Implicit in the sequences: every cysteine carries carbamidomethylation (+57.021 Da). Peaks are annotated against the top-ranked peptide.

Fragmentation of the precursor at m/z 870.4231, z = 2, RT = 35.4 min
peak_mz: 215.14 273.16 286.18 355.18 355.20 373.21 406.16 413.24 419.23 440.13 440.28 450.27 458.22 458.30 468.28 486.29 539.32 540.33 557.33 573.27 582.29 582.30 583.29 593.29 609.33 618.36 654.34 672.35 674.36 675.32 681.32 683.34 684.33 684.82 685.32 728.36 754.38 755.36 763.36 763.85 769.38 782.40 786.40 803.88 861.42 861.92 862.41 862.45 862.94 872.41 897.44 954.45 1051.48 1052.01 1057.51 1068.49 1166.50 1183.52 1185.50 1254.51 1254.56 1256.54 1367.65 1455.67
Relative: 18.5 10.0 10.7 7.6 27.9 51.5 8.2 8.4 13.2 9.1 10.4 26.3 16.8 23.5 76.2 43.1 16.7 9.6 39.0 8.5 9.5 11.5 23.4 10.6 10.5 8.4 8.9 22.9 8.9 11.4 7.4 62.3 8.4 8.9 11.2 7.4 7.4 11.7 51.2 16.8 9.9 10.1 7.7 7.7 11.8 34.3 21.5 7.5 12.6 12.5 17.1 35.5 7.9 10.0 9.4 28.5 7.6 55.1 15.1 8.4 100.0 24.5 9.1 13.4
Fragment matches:
419.23,y4
582.29,y5 +Y
683.34,y6 +T
782.40,y7 +V
897.44,y8 +D
954.45,y9 +G
1068.49,y10 +N
1183.52,y11 +D
1254.56,y12 +A
1367.65,y13 +I
684.33,y13++
763.36,y15++ +AS
215.14,b2 +TL
286.18,b3 +A
373.21,b4 +S
486.29,b5 +I
557.33,b6 +A
672.35,b7 +D
786.40,b8 +N
1057.51,b11 +GDV
1051.48,y10-NH3
1166.50,y11-NH3
675.32,y13-H2O++
355.20,b4-H2O
468.28,b5-H2O
539.32,b6-H2O
654.34,b7-H2O
769.38,b8-NH3
458.30,a5
861.42,parent-H2O++
861.92,parent-NH3++
Rank 1: TLASIADNGDVTYNGTK, 0.99
Mods: none
Calculated monoisotopic mass: 1738.8374 Da
Precursor mass error: -3.3 ppm
Cleavages seen: 12 of 16
Protein match: Crotonobetainyl-CoA reductase (NEF87_003131, A0ABY6HW85)
Location: 167-183
Organism: Candidatus Lokiarchaeum
Neutral mass: 1738.832 Da

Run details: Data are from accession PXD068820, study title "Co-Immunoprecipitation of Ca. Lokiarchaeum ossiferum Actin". Origin (species): Candidatus Lokiarchaeum ossiferum. The proteins were cleaved with trypsin. The mass spectrometer used for acquisition was timsTOF HT.